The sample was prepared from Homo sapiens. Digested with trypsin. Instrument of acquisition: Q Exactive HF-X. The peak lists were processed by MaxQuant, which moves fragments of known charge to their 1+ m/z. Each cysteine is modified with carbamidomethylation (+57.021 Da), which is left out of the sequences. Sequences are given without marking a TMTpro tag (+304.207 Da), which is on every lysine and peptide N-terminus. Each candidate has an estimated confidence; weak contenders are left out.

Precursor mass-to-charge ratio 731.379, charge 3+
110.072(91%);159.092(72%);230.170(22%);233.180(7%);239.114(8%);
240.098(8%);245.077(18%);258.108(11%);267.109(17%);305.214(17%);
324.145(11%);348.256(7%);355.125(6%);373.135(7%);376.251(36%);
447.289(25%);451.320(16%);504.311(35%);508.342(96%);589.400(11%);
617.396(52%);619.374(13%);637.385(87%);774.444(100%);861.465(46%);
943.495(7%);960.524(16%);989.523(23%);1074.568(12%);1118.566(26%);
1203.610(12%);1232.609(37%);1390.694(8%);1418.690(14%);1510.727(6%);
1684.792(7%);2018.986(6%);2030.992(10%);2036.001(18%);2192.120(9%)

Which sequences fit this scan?
AAGIDEQENWHEGK
Estimated confidence: 0.99
Other possibilities: none

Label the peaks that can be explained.
110.07 -> immonium H, 159.09 -> immonium W, 239.11 -> internal HE-CO, 240.10 -> internal EQ-H2O, 245.08 -> internal DE, 258.11 -> internal EQ, 267.11 -> internal HE, 305.21 -> tag ion, 324.15 -> internal WH, 348.26 -> a1, 355.13 -> internal DEQ-H2O, 373.14 -> internal DEQ, 376.25 -> b1, 447.29 -> b2, 451.32 -> y1, 504.31 -> b3, 508.34 -> y2, 589.40 -> a4, 617.40 -> b4, 619.37 -> y3-H2O, 637.39 -> y3, 774.44 -> y4, 861.47 -> b6, 943.50 -> y5-NH3, 960.52 -> y5, 989.52 -> b7, 1074.57 -> y6, 1118.57 -> b8, 1203.61 -> y7, 1232.61 -> b9, 1390.69 -> a10, 1418.69 -> b10, 1684.79 -> b12, 2192.12 -> precursor

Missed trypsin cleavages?
No, none.